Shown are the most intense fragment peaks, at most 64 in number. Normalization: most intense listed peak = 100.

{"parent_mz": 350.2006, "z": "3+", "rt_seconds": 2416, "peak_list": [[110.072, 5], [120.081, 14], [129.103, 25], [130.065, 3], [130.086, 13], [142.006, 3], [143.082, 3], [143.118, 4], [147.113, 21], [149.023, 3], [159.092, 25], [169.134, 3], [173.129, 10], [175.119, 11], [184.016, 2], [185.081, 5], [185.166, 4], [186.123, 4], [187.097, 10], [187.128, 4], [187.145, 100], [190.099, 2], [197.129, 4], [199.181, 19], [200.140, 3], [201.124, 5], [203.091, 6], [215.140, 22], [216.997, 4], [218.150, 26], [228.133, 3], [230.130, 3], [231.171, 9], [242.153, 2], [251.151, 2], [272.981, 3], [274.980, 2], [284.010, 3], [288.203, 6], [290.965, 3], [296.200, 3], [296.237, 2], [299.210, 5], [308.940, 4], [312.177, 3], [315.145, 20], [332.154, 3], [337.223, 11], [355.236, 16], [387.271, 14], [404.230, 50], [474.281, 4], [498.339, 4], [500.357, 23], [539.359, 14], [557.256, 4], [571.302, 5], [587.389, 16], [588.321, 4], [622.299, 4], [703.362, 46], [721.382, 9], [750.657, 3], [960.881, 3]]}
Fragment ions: y1-H2O = 129.103 | y1-NH3 = 130.086 | y1 = 147.113 | Imm-W = 159.092 | a2 = 187.145 | b2-H2O = 197.129 | y2-H2O = 200.140 | y2-NH3 = 201.124 | b2 = 215.140 | y2 = 218.150 | y3 = 404.230 | y5 = 622.299 | y6-H2O = 703.362
Peptide call: TIIVSMWAK
Estimated probability: 99%
Modifications: none
Molecular formula: C49H81N11O12S
Share of listed intensity explained: 51%
Backbone bonds with an ion: 5 of 8
Neutral mass: 1047.580 Da

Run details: organism=Homo sapiens. enzyme=trypsin. Fragmentation was carried out by HCD.